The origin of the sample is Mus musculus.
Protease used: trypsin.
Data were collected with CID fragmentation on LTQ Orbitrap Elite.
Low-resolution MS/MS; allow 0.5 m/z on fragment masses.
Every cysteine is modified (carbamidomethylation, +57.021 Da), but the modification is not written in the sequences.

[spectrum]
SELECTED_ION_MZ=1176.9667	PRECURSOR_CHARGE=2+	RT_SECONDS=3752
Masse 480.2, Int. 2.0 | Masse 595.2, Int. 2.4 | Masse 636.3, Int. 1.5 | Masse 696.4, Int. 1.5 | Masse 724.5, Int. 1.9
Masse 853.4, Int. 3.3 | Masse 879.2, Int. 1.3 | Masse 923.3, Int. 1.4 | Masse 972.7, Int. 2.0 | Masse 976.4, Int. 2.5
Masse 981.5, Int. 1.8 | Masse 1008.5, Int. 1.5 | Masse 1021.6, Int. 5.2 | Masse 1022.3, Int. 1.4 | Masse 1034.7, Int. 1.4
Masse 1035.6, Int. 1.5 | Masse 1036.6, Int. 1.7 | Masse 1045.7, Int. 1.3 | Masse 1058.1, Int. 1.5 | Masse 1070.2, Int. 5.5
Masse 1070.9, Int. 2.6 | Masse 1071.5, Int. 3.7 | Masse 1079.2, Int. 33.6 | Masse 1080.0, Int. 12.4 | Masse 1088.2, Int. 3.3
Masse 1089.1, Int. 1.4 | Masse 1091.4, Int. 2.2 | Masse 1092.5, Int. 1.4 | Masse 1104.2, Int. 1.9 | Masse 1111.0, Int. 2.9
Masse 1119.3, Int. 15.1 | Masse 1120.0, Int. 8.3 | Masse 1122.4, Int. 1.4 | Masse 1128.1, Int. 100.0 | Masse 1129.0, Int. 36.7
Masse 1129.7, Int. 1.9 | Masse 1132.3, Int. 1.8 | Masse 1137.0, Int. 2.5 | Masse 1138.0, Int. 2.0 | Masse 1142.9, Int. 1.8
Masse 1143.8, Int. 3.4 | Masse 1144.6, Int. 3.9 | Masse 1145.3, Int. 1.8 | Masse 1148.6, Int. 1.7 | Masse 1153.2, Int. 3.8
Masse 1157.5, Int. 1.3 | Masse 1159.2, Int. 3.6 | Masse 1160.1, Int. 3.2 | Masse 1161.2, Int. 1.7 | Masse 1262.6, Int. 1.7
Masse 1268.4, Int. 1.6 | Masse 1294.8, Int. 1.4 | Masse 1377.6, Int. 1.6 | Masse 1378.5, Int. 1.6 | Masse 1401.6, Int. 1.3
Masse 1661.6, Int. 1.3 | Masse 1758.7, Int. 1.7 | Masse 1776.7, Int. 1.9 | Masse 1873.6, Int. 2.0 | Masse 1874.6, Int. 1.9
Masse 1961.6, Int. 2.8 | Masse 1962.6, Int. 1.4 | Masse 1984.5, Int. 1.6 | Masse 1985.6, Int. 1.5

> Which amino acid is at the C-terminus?
Lysine [K].

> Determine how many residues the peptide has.
It contains 19 residues.

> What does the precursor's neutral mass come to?
2351.919 Da. Working: subtract the proton mass 1.00728 from the m/z, then multiply by 2.

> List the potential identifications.
RNVPQEES[Phospho]LEDS[Phospho]DVDADFK
Est. probability: 0.98
Could also be: none

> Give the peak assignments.
480.2 y4; 853.4 b7; 976.4 y8; 1035.6 b9-H3PO4; 1091.4 y9; 1092.5 y9 13C; 1122.4 y10-H3PO4; 1128.1 precursor-H3PO4 2+; 1873.6 b15; 1874.6 b15 13C; 1961.6 b17-H3PO4; 1962.6 b17-H3PO4 13C